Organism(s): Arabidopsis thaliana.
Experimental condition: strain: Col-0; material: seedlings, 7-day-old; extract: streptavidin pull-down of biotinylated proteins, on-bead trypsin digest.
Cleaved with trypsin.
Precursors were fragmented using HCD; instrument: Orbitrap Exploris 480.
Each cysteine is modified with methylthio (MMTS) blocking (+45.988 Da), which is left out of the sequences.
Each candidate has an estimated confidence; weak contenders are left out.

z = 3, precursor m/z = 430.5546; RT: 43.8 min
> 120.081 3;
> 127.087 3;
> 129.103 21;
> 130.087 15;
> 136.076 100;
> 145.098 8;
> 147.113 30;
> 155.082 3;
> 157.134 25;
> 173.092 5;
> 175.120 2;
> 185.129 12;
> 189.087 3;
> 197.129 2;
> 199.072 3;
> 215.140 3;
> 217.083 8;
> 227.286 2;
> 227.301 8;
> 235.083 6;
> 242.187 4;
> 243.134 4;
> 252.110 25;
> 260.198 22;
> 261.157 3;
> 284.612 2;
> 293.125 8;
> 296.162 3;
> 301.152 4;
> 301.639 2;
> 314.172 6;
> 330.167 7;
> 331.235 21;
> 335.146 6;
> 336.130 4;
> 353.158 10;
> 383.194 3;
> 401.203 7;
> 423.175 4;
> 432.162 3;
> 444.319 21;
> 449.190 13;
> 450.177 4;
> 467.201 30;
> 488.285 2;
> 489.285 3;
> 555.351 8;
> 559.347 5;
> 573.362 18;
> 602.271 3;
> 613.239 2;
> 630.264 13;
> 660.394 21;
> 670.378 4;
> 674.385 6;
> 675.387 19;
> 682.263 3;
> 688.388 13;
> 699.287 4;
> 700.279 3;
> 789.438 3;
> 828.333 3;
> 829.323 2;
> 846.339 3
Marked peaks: 147.113 = y1 +K, 260.198 = y2 +L, 331.235 = y3 +A, 444.319 = y4 +L, 573.362 = y5 +E, 660.394 = y6 +S, 252.110 = b2 +NH, 353.158 = b3 +T, 467.201 = b4 +N, 630.264 = b5 +Y, 846.339 = b7 +SE, 129.103 = y1-H2O, 130.087 = y1-NH3, 242.187 = y2-H2O, 555.351 = y5-H2O, 235.083 = b2-NH3, 335.146 = b3-H2O, 336.130 = b3-NH3, 449.190 = b4-H2O, 450.177 = b4-NH3, 613.239 = b5-NH3, 699.287 = b6-H2O, 828.333 = b7-H2O, 602.271 = a5, 157.134 = internal LA-CO, 185.129 = internal LA, 189.087 = internal SE-CO, 199.072 = internal SE-H2O, 215.140 = internal EL-CO, 217.083 = internal SE, 243.134 = internal EL, 296.162 = internal ELA-H2O, 314.172 = internal ELA, 330.167 = internal SEL, 401.203 = internal SELA, 136.076 = Y immonium
Match: NHTNYSELALK, confident, 99%
PTMs: none
Formula: C56H88N16O19
Calculated mass: 1288.6412 Da
Mass error: +0.6 ppm
Matched intensity: 79%
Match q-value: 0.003
Precursor neutral mass: 1288.642 Da